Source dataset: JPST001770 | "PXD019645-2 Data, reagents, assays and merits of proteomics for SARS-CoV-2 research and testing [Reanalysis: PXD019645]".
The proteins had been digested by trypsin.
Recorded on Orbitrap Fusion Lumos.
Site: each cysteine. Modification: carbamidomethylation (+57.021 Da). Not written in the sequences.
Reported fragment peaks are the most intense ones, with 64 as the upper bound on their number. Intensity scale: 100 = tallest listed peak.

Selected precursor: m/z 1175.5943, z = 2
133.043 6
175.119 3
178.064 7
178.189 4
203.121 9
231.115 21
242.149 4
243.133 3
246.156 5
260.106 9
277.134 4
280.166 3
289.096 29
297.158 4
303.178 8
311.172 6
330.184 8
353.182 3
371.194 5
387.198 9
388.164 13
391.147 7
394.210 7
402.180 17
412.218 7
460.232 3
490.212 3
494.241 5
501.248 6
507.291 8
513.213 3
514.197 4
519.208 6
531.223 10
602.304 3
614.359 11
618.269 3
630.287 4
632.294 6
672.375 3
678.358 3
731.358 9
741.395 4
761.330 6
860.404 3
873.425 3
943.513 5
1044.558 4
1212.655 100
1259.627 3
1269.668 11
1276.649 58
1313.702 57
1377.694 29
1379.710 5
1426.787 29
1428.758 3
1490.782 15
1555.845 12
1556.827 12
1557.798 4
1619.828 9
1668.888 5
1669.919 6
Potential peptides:
* VMVCQLEITPATSLEALTM(ox)AR	99%
Calculated monoisotopic mass: 2349.1742 Da; Mass error: -0.1 ppm; Bond coverage: 12 of 20; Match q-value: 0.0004; Order not shown by the fragments: V1-M2, P10-E15, A16-L17, T18-M19
Fragment annotation:
133.043 6 Imm-C(cam)
175.119 3 y(1)
178.064 7 ?
178.189 4 ?
203.121 9 a(2)
231.115 21 b(2)
242.149 4 ?
243.133 3 ?
246.156 5 y(2)
260.106 9 ?
277.134 4 ?
280.166 3 ?
289.096 29 ?
297.158 4 ?
303.178 8 ?
311.172 6 ?
330.184 8 b(3)
353.182 3 int QLE-H2O
371.194 5 int QLE
387.198 9 ?
388.164 13 int VCQ
391.147 7 int MVC
394.210 7 ?
402.180 17 int CQL
412.218 7 ?
460.232 3 ?
490.212 3 b(4)
494.241 5 y(4)
501.248 6 int VCQL
507.291 8 ?
513.213 3 ?
514.197 4 ?
519.208 6 int MVCQ
531.223 10 int CQLE
602.304 3 ?
614.359 11 y(6)-CH4SO
618.269 3 b(5)
630.287 4 ?
632.294 6 ?
672.375 3 ?
678.358 3 y(6)
731.358 9 b(6)
741.395 4 ?
761.330 6 ?
860.404 3 b(7)
873.425 3 ?
943.513 5 y(9)-CH4SO
1044.558 4 ?
1212.655 100 y(12)-CH4SO
1259.627 3 y(12)-NH3
1269.668 11 ?
1276.649 58 y(12)
1313.702 57 y(13)-CH4SO
1377.694 29 y(13)
1379.710 5 ?
1426.787 29 y(14)-CH4SO
1428.758 3 ?
1490.782 15 y(14)
1555.845 12 ?
1556.827 12 ?
1557.798 4 ?
1619.828 9 y(15)
1668.888 5 ?
1669.919 6 ?